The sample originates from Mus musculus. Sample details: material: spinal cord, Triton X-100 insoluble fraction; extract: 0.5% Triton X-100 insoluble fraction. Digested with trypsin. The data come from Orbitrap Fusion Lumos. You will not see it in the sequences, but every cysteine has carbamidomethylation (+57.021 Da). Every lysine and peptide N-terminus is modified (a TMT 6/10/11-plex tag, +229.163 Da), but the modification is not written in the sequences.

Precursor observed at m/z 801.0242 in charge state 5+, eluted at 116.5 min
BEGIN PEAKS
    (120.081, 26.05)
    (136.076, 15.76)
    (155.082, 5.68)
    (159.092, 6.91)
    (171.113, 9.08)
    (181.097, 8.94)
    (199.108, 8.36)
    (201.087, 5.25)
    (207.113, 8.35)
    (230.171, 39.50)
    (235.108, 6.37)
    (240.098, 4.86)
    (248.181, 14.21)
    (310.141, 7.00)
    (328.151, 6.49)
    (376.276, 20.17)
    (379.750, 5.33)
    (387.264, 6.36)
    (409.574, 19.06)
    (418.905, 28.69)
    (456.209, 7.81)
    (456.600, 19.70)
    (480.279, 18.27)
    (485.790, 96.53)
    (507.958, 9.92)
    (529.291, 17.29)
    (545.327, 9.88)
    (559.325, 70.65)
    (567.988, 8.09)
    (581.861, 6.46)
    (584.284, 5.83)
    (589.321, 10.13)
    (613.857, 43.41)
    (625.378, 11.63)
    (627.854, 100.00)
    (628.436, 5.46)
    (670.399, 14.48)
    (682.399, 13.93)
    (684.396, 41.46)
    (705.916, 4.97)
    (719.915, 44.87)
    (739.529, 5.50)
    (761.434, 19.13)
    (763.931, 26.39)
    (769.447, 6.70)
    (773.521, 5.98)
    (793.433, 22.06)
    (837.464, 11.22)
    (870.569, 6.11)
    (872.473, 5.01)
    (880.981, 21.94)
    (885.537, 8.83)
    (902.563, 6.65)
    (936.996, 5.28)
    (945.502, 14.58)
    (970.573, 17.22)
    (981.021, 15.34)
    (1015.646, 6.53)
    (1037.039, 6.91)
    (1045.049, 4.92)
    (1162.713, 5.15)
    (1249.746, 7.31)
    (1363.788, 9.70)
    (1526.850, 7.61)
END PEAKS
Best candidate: GNKPDFHLAM[Oxidation]PTEQAESFYNSFLEQLRK
Posterior probability: 99%
Precursor error: +2.1 ppm
Bonds covered: 20 of 27
Protein: D-aminoacyl-tRNA deacylase 1 (Dtd1, Q9DD18)
Species: Mus musculus
Neutral mass: 4000.085 Da
Order not shown by the fragments: G1-K3, P4-D5, P11-E13, Q25-R27
What each peak is:
ion	m/z
F immonium	120.08
Y immonium	136.08
int PT-CO	171.11
int PT-H2O	181.10
int PT	199.11
int AE	201.09
int SF-CO	207.11
intact tag	230.17
int SF	235.11
int PTE-H2O	310.14
int PTE	328.15
y1	376.28
b3++	379.75
y4++	387.26
b7+++	418.91
int PTEQ	456.21
b8+++	456.60
b9+++	480.28
b5++	485.79
b10+++	529.29
b6++	559.33
y7++	581.86
y8++	625.38
b7++	627.85
y3-NH3	628.44
y9++	682.40
b8++	684.40
b9++	719.92
y10++	763.93
y4	773.52
b10++	793.43
y11++	837.46
y12-NH3++	872.47
y12++	880.98
y5-NH3	885.54
y5	902.56
y13-NH3++	937.00
y13++	945.50
b5	970.57
y14++	981.02
y6	1015.65
y15++	1045.05
y7	1162.71
y8	1249.75
y9	1363.79
y10	1526.85